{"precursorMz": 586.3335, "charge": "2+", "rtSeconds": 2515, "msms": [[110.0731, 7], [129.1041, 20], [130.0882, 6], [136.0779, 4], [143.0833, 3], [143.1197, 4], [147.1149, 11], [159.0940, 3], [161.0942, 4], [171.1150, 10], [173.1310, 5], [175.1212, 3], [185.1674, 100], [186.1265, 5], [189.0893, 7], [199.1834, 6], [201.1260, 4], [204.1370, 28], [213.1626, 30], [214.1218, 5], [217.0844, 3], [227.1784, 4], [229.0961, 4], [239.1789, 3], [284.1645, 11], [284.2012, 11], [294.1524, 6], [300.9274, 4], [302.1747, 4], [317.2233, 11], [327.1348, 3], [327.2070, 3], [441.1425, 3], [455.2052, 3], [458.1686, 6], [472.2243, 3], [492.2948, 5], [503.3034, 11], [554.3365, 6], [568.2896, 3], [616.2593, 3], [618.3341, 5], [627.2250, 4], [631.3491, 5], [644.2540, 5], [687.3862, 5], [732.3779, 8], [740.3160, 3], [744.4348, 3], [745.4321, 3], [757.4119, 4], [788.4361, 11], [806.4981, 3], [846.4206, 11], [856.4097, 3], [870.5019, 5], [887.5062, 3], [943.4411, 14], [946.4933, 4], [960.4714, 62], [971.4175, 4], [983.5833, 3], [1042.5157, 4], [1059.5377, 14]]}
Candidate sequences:
  STLLNHLVM(ox)K - fairly high
Calculated mass: 1170.6431 Da
Error: +8.0 ppm
Matched intensity: 18%
Backbone bonds with an ion: 5 of 9
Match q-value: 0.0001
Order not fixed by the main ion series: S1-T2, N5-V8
Explained peaks: 110.0731: Imm-H; 129.1041: y1-H2O+; 130.0882: y1-NH3+; 147.1149: y1+; 161.0942: a2+; 189.0893: b2+; 284.1645: b3-H2O+; 294.1524: y2+; 302.1747: b3+; 492.2948: y8++; 554.3365: parent-CH4SO++; 757.4119: y6+; 806.4981: y7-CH4SO+; 870.5019: y7+; 983.5833: y8+
Apparently also in the isolation window: IVNNNDWLGK [z=2] - 204.1370: y2+; 213.1626: b2+; 317.2233: y3+; 327.2070: b3+; 503.3034: y4+; 618.3341: y5+; 732.3779: y6+; 846.4206: y7+; 856.4097: b7+; 960.4714: y8+; 1059.5377: y9+

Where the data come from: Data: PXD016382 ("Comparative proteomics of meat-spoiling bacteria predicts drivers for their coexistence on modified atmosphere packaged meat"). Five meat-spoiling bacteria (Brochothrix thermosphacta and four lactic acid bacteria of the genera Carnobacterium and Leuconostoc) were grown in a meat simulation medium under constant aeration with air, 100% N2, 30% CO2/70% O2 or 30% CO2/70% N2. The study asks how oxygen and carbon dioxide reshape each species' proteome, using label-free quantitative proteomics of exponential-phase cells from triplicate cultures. Sample details: material: bacterial cells; medium: meat simulation medium; time: exponential growth phase. Digestion was done with trypsin. Instrument: Q Exactive HF-X; fragmentation: HCD.